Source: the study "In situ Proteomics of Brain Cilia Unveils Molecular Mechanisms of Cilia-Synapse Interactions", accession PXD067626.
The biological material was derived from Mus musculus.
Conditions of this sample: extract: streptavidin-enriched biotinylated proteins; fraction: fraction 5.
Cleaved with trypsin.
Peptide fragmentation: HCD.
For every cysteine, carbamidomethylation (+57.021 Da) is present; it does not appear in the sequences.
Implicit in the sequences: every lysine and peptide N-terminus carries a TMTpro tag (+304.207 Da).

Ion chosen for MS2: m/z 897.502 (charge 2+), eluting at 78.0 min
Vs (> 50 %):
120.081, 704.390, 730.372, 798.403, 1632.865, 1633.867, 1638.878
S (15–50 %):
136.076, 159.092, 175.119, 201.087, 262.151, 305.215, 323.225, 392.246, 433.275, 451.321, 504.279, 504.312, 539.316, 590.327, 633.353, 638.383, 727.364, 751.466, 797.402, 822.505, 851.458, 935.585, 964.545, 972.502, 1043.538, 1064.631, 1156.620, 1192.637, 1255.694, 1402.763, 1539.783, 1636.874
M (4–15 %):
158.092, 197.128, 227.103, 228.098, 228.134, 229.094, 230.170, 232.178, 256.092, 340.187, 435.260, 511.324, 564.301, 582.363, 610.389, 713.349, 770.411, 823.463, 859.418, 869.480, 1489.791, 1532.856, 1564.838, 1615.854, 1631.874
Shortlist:
1. SFVLALEPELESR, probability 0.99
Modifications: only the fixed ones
Elemental formula: C75[13C]7H133N17[15N]2O25
Calculated mass: 1792.9896 Da
Matched intensity: 44%
Backbone bonds with an ion: 10 of 12
Source protein: Dolichyl-diphosphooligosaccharide--protein glycosyltransferase subunit 1 (Rpn1, Q91YQ5)
Protein's organism: Mus musculus
Neutral mass: 1792.989 Da
Order taken from the database: P8-E9, L10-E11
Annotation: 120.081: F immonium; 158.092: y1-NH3; 175.119: y1; 227.103: internal-EP; 262.151: y2; 305.215: intact tag; 340.187: internal-LEP; 392.246: b1; 504.279: y4; 511.324: a2; 539.316: b2; 610.389: a3; 638.383: b3; 713.349: y6-NH3; 730.372: y6; 751.466: b4; 822.505: b5; 859.418: y7; 935.585: b6; 972.502: y8; 1043.538: y9; 1064.631: b7; 1156.620: y10; 1255.694: y11; 1402.763: y12; 1532.856: b11